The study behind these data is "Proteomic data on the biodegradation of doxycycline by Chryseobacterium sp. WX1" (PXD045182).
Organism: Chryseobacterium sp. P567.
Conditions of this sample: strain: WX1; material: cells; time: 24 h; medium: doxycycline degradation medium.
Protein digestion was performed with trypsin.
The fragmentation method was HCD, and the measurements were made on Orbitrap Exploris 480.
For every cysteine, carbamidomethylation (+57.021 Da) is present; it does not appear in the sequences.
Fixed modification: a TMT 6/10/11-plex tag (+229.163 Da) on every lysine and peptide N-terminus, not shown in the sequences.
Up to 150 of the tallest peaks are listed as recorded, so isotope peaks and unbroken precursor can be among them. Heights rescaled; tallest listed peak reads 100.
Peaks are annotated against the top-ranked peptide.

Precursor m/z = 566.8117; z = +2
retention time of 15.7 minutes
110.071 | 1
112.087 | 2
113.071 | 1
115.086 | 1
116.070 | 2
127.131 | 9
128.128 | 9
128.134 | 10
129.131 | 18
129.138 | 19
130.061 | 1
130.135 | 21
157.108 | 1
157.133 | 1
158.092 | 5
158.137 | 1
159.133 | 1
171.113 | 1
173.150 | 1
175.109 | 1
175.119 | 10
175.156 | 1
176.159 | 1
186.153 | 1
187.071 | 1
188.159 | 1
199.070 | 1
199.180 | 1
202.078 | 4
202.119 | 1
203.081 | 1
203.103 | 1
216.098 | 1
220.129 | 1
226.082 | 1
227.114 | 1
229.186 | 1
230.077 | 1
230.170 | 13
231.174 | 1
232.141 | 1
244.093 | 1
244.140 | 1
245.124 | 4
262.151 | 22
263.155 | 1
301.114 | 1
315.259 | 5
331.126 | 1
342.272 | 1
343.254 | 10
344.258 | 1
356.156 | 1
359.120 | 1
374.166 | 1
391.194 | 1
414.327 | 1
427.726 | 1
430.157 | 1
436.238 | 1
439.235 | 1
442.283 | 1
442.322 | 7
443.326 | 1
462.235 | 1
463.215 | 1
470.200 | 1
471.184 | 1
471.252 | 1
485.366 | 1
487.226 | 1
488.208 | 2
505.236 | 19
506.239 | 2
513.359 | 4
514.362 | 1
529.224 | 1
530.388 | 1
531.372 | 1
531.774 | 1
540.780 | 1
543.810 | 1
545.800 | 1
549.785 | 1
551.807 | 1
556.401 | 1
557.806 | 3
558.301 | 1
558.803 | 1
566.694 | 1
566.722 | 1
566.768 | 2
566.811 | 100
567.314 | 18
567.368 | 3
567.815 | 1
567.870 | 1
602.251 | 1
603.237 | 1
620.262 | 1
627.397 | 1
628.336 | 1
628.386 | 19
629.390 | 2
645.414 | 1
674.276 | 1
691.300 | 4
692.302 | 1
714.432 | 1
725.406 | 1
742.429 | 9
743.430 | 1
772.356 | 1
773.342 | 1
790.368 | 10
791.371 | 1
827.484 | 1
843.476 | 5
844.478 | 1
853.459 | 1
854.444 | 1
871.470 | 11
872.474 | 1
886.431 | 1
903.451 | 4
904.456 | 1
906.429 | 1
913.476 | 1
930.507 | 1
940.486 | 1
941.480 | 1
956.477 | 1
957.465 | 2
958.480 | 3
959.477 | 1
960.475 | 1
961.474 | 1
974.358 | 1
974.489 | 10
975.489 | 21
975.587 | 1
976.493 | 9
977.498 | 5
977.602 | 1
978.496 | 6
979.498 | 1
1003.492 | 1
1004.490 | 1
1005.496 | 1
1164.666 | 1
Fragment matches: {"175.119": "y1 +R", "262.151": "y2 +S", "391.194": "y3 +E", "505.236": "y4 +N", "620.262": "y5 +D", "691.300": "y6 +A", "790.368": "y7 +V", "343.254": "b1 +L", "442.322": "b2 +V", "513.359": "b3 +A", "628.386": "b4 +D", "742.429": "b5 +N", "871.470": "b6 +E", "157.108": "y1-H2O", "158.092": "y1-NH3", "244.140": "y2-H2O", "245.124": "y2-NH3", "374.166": "y3-NH3", "487.226": "y4-H2O", "488.208": "y4-NH3", "602.251": "y5-H2O", "603.237": "y5-NH3", "674.276": "y6-NH3", "772.356": "y7-H2O", "773.342": "y7-NH3", "725.406": "b5-NH3", "853.459": "b6-H2O", "854.444": "b6-NH3", "940.486": "b7-H2O", "941.480": "b7-NH3", "315.259": "a1", "414.327": "a2", "485.366": "a3", "714.432": "a5", "843.476": "a6", "557.806": "precursor-H2O++", "566.811": "precursor++", "171.113": "int(VA)", "187.071": "int(AD)", "216.098": "int(NE-CO)", "226.082": "int(NE-H2O)", "230.077": "int(DN)", "244.093": "int(NE)", "301.114": "int(ADN)", "331.126": "int(NES)", "359.120": "int(DNE)", "430.157": "int(ADNE)", "112.087": "imm. R-NH3", "230.170": "tag ion", "127.131": "tag reporter", "128.128": "tag reporter", "128.134": "tag reporter", "129.131": "tag reporter", "129.138": "tag reporter", "130.135": "tag reporter", "231.174": "tag ion 13C", "263.155": "y2 13C", "344.258": "b1 13C", "443.326": "b2 13C", "506.239": "y4 13C", "514.362": "b3 13C", "567.314": "precursor++ 13C", "567.815": "precursor++ 13C2", "629.390": "b4 13C", "692.302": "y6 13C", "743.430": "b5 13C", "791.371": "y7 13C", "844.478": "a6 13C", "872.474": "b6 13C"}
Top candidate: LVADNESR (confidence 99%)
Modified residues: only the fixed ones
Chemical formula: C44[13C]4H82N13[15N]O17
Calculated mass: 1131.6087 Da
Precursor mass error: +0.1 ppm
Stretches of unproven order: none